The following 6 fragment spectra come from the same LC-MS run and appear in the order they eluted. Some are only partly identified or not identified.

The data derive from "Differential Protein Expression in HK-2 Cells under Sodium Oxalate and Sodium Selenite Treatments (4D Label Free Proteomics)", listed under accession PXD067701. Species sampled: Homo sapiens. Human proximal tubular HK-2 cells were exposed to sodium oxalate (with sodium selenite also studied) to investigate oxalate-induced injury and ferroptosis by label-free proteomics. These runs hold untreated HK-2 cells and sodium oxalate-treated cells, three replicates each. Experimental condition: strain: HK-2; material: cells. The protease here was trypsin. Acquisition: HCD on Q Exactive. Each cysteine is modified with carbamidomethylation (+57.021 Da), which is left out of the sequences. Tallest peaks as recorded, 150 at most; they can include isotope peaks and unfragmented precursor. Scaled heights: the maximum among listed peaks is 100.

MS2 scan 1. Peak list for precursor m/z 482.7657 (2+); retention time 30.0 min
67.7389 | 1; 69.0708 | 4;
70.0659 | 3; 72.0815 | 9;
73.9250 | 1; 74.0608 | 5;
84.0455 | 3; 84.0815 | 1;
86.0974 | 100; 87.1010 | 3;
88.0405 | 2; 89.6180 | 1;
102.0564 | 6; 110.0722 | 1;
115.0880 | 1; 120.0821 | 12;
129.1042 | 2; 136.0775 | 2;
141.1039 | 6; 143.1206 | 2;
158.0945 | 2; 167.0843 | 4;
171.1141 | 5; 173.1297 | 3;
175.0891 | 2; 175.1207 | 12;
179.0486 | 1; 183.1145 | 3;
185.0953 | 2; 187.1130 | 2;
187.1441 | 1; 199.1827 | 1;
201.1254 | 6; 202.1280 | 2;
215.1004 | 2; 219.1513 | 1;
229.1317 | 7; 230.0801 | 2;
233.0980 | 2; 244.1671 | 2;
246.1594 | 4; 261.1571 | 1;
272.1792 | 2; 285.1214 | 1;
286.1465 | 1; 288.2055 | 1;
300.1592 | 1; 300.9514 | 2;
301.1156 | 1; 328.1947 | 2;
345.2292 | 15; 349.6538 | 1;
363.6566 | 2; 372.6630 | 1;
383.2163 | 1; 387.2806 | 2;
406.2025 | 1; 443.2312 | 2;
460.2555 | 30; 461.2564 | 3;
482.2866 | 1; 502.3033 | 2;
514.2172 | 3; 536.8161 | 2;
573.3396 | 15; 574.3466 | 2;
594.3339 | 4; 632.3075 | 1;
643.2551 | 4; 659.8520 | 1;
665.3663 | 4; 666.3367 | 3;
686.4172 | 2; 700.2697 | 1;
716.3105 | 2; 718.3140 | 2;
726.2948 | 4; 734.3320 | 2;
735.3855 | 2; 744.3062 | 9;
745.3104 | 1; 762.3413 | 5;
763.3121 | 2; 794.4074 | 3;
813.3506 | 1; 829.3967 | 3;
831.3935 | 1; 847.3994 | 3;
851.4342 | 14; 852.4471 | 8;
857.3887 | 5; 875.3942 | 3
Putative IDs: {"IGEYDVLR": "very likely"}
Ion assignments:
imm V	72.0815
imm E-H2O	84.0455
imm L/I	86.0974
imm L/I iso1	87.1010
imm D	88.0405
imm E	102.0564
imm Y	136.0775
a2	143.1206
y1-NH3	158.0945
b2	171.1141
y1	175.1207
y2	288.2055
b3	300.1592
y4	502.3033
y5	665.3663
y6	794.4074
y7	851.4342

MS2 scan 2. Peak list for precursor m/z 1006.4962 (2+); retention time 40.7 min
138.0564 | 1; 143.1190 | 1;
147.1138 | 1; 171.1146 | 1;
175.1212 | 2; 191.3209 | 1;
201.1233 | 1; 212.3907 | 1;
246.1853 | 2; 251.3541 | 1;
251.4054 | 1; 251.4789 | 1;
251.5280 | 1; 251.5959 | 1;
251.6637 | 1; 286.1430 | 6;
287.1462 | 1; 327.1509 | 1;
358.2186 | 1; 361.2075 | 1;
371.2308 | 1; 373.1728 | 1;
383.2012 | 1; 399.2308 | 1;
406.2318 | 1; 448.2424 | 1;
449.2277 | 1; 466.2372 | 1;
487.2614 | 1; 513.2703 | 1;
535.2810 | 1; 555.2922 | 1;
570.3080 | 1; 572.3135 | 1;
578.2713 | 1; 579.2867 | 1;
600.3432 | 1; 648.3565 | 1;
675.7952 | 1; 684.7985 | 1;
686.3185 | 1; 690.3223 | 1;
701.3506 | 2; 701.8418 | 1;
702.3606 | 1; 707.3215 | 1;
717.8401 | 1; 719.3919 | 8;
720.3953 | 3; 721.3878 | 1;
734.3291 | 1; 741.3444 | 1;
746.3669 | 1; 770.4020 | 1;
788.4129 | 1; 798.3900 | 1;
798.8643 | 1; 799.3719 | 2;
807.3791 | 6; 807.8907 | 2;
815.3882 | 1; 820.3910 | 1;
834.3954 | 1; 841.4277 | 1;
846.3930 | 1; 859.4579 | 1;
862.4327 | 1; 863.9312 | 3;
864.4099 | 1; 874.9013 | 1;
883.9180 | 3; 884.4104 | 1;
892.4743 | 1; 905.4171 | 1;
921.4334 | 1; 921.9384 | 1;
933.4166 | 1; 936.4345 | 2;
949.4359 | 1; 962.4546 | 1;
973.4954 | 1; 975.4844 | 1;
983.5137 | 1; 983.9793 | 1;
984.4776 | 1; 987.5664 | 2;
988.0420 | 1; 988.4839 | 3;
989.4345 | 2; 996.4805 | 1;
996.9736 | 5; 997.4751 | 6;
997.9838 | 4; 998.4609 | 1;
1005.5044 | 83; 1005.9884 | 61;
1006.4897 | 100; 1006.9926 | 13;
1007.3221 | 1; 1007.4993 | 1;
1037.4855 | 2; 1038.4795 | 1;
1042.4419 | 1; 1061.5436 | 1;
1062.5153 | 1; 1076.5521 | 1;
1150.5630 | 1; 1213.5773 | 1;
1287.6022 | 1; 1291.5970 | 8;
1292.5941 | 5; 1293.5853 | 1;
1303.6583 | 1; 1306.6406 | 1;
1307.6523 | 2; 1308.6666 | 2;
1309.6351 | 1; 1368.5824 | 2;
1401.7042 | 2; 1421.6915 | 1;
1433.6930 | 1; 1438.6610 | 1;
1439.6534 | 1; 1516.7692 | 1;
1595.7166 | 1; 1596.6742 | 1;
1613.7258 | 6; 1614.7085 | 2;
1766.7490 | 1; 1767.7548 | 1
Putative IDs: {"GLDLPDGGHLTHGYMSDVK": "near certain"}
Ion assignments:
a2	143.1190
y1	147.1138
b2	171.1146
y2	246.1853
b3	286.1430
b3 iso1	287.1462
y3	361.2075
a4	371.2308
b4	399.2308
y4	448.2424
y5	579.2867
y13++	701.3506
y15-NH3++	798.8643
y7	799.3719
y15++	807.3791
y16++	863.9312
b17-H2O++	874.9013
b17++	883.9180
y17++	921.4334
y17++ iso1	921.9384
b18++	933.4166
y8	936.4345
b10	975.4844
prec-H2O++	997.4751
prec-H2O++ iso1	997.9838
prec++	1006.4897
prec++ iso1	1006.9926
prec++ iso2	1007.4993
y9	1037.4855
b11	1076.5521
y10	1150.5630
b12	1213.5773
y11	1287.6022
b14	1433.6930
y15-H2O	1595.7166
y15	1613.7258

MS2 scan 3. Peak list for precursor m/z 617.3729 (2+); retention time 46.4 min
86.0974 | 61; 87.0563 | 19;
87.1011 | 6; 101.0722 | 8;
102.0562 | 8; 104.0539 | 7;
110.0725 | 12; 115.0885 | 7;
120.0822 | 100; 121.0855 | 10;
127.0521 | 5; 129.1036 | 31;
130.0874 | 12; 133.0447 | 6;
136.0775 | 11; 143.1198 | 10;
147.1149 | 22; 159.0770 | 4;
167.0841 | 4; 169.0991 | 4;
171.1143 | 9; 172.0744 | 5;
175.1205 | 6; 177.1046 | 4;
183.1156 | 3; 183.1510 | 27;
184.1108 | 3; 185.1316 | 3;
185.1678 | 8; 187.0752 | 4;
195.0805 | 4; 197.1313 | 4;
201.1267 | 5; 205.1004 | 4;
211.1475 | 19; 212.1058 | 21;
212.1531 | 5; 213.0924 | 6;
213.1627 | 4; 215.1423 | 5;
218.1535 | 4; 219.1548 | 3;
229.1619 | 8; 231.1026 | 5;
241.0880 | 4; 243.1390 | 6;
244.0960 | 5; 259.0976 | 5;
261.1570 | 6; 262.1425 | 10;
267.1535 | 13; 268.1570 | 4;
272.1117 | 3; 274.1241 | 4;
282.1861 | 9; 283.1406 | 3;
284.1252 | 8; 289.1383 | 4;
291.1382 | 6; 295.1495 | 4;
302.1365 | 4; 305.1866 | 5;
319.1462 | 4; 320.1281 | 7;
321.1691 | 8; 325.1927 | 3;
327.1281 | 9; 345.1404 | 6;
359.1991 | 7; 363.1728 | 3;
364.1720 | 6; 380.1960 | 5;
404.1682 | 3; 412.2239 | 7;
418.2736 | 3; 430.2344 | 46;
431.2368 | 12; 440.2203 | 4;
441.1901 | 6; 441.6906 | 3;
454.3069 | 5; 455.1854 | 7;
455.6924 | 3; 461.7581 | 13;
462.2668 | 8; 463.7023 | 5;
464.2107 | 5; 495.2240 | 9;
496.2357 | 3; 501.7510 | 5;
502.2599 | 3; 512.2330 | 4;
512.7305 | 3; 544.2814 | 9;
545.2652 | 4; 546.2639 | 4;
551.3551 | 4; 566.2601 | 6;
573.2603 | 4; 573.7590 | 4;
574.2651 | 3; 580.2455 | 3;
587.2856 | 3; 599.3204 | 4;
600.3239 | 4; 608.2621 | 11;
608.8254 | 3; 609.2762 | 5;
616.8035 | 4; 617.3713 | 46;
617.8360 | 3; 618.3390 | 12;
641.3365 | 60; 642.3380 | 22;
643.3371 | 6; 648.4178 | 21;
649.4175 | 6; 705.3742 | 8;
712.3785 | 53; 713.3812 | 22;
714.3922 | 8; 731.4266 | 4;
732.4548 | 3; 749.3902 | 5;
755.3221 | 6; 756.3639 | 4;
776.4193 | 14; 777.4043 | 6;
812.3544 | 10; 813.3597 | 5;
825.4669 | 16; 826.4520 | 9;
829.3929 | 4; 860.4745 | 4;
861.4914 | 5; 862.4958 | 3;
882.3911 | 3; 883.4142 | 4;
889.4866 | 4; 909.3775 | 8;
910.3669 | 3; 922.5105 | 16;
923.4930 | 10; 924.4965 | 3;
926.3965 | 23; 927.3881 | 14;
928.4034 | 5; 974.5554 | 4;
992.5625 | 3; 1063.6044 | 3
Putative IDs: {"GIAGSSLPPPPIK": "toss-up"}
Ion assignments:
imm L/I	86.0974
imm L/I iso1	87.1011
y1-H2O	129.1036
y1-NH3	130.0874
a2	143.1198
y1	147.1149
b2	171.1143
y4	454.3069
y5	551.3551
prec++	617.3713
y6	648.4178
y6 iso1	649.4175
y10-H2O	974.5554
y11	1063.6044

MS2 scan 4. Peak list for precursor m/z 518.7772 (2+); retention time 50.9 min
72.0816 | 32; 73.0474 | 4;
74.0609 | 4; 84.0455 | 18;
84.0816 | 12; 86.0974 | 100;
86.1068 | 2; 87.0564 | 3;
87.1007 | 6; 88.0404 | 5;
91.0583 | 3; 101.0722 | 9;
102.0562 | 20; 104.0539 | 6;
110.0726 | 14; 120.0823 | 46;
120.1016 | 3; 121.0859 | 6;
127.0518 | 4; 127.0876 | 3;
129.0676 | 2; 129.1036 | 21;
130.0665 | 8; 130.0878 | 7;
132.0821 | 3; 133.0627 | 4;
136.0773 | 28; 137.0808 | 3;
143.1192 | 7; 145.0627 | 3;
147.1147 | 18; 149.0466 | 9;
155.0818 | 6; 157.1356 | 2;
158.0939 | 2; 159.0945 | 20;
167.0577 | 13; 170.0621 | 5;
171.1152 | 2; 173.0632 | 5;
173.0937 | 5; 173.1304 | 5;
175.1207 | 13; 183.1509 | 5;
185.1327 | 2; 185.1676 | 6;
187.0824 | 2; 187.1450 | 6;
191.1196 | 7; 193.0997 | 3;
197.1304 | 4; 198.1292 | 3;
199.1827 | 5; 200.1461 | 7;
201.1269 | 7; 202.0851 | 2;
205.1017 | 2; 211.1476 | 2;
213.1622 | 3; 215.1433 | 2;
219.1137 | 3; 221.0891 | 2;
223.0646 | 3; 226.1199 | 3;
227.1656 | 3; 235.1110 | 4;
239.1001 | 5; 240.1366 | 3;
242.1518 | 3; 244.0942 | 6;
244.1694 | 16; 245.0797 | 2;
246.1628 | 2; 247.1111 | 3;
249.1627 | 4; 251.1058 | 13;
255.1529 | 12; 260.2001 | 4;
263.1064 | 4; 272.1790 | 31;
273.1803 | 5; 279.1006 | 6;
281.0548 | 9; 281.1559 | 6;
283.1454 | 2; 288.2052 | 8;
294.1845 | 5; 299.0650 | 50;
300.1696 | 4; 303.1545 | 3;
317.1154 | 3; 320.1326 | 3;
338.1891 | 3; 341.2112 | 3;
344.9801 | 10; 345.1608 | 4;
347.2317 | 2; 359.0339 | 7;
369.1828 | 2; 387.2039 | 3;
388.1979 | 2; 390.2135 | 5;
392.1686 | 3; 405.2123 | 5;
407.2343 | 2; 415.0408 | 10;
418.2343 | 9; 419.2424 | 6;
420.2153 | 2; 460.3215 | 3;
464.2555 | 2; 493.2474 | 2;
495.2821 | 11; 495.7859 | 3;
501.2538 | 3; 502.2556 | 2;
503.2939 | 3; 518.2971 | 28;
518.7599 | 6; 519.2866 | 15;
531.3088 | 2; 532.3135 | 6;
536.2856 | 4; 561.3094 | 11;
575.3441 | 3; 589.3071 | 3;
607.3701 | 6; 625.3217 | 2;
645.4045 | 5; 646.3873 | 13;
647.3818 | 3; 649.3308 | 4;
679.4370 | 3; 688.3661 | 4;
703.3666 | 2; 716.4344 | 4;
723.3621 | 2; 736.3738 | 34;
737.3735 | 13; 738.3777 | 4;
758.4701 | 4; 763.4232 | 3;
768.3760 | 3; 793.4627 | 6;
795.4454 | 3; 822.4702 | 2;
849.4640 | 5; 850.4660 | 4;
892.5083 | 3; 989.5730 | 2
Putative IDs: {"GDAFADLSLK": "very likely"}
Ion assignments:
imm K-NH3	84.0816
imm L/I	86.0974
imm L/I iso1	87.1007
imm D	88.0404
imm F	120.0823
imm F iso1	121.0859
y1-H2O	129.1036
y1-NH3	130.0878
a2	145.0627
y1	147.1147
b3	244.0942
y2	260.2001
y3	347.2317
y4	460.3215
y5	575.3441
y6	646.3873
y7	793.4627

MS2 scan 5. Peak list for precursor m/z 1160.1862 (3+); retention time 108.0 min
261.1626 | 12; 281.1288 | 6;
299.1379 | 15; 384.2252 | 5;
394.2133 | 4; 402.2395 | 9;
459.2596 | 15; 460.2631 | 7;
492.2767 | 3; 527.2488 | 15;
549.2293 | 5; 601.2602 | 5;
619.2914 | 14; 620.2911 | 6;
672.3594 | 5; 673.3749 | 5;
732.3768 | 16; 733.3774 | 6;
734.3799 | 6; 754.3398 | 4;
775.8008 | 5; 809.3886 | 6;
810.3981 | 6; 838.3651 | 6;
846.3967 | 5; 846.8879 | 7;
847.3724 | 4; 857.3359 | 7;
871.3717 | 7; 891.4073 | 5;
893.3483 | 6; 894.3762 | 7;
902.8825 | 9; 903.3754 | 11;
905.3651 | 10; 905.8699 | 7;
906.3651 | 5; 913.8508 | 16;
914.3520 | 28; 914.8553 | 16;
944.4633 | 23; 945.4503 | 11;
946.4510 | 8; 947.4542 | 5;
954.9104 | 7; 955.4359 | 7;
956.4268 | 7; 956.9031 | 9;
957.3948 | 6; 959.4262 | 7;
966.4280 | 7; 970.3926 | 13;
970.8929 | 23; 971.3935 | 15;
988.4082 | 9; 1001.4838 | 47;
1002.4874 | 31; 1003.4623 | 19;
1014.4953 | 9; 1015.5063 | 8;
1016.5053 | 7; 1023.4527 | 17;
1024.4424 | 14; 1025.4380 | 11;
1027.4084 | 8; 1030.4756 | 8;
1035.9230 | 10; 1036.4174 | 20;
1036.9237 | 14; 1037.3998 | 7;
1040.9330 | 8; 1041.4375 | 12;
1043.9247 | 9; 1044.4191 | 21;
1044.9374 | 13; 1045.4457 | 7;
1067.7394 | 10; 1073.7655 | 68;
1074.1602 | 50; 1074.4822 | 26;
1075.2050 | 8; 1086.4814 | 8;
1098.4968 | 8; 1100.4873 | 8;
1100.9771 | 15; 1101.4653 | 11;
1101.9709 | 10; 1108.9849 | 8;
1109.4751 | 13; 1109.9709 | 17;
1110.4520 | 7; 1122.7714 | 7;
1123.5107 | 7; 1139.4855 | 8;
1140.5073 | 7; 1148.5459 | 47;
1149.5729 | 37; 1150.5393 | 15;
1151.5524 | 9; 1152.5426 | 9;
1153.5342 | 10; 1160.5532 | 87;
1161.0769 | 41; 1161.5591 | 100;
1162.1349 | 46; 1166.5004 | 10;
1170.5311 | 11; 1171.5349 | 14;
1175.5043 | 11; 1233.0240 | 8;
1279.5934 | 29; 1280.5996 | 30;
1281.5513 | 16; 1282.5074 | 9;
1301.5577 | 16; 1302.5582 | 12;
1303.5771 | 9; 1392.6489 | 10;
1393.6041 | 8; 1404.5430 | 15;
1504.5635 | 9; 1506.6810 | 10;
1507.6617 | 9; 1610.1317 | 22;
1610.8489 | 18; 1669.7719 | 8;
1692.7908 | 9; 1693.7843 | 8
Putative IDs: {"LFPNSLDQTDMHGDSEYNIMFGPDICGPGTK with a sodium ion in place of a proton (+21.982 Da); the site is not settled": "very likely"}
Ion assignments:
b2	261.1626
PNS-H2O internal	281.1288
PNS internal	299.1379
y4-H2O	384.2252
y4	402.2395
y5	459.2596
y5 iso1	460.2631
PNSLD internal	527.2488
y6	619.2914
y6 iso1	620.2911
b6	672.3594
y7	732.3768
y7 iso1	733.3774
y16-NH3++	891.4073
b16++	905.3651
b16++ iso1	905.8699
b16++ iso2	906.3651
y9	944.4633
y10	1001.4838
y10 iso1	1002.4874
b18++	1043.9247
b19++	1100.4873
y20++	1108.9849
y11	1148.5459
y12	1279.5934
y12 iso1	1280.5996
y23++	1282.5074
y13	1392.6489
y14	1506.6810
y15	1669.7719

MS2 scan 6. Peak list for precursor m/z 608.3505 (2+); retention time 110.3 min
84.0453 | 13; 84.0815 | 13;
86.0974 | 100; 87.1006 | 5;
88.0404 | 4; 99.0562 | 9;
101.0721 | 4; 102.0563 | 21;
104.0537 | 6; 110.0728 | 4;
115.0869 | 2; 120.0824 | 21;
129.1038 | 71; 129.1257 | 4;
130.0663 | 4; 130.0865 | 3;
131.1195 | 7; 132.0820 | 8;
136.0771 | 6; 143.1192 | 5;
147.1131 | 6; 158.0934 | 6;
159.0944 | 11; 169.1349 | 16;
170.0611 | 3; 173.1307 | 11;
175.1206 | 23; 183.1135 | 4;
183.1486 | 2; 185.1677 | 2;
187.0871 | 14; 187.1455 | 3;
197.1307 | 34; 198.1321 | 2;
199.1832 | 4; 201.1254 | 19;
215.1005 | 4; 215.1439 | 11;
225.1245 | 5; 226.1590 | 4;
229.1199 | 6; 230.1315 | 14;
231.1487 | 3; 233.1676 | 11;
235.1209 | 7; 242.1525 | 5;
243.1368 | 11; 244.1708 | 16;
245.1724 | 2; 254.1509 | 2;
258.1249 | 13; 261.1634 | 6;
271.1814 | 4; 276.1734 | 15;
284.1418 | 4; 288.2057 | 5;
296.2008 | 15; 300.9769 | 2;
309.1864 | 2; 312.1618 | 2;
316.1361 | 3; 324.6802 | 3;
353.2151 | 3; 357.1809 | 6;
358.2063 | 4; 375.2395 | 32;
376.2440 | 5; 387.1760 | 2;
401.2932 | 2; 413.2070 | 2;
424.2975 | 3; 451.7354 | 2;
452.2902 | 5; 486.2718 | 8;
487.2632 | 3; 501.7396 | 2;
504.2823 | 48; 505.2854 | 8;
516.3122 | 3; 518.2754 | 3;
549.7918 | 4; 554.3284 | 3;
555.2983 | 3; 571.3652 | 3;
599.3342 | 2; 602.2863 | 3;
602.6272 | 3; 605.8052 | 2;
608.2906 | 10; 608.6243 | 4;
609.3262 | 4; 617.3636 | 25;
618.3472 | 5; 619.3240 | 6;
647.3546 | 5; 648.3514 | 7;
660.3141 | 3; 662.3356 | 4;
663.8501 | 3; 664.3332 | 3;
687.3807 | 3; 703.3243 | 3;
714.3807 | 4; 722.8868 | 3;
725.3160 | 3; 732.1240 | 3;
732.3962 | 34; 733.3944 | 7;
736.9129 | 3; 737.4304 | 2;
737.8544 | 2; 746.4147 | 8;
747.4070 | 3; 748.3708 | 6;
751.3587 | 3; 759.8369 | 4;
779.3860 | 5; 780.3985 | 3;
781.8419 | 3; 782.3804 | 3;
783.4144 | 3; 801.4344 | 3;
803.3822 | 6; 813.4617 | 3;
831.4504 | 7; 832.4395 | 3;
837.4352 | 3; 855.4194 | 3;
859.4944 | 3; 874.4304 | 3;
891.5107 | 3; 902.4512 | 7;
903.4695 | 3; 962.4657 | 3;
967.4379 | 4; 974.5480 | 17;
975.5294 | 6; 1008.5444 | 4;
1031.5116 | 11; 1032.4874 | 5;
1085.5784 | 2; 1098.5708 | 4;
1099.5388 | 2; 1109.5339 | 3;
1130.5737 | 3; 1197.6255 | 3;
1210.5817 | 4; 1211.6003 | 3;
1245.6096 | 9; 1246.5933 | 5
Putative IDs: {"LQDLVMDILR": "likely"}
Ion assignments:
imm Q-NH3	84.0453
imm L/I	86.0974
imm L/I iso1	87.1006
imm D	88.0404
imm Q	101.0721
imm M	104.0537
y1-NH3	158.0934
y1	175.1206
b2-NH3	225.1245
b2	242.1525
y2-NH3	271.1814
y2	288.2057
b3	357.1809
y3	401.2932
y4	516.3122
y5	647.3546
y8	974.5480
y9-NH3	1085.5784